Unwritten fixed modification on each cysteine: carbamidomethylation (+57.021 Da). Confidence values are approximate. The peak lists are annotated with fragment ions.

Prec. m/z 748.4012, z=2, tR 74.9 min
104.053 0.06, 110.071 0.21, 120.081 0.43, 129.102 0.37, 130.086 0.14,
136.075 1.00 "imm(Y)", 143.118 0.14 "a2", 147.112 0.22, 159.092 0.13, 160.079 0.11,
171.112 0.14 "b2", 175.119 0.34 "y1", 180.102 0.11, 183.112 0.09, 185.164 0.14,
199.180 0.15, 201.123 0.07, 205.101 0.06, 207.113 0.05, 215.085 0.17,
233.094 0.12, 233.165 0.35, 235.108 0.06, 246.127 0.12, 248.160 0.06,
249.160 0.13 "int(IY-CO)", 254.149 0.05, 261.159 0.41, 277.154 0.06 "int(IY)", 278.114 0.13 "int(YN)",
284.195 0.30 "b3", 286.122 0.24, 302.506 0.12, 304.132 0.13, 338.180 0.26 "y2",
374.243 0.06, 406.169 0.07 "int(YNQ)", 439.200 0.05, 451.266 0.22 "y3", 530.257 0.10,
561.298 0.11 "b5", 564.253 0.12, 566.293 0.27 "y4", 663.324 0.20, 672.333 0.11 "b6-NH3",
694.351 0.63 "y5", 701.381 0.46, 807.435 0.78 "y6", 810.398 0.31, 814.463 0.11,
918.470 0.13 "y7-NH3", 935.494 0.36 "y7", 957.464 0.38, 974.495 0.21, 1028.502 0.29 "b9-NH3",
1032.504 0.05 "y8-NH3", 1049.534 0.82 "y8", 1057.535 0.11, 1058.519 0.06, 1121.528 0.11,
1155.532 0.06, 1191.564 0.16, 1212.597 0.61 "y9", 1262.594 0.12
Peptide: LGIYNQLQDIYR
Confidence: almost certain
Not ruled out: n/a
Mods: none; Molecular formula: C68H106N18O20; Monoisotopic mass: 1494.7831 Da; Cleavages seen: 10 of 11; Source protein: Mitochondrial 2-oxoglutarate/malate carrier protein (100121678, A0A7M7G6N0); Organism: Nasonia vitripennis; Precursor neutral mass: 1494.788 Da; Order taken from the database: L1-G2

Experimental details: The material is from Nasonia vitripennis. The peptides come from proteins digested with trypsin. Instrument | Q Exactive HF.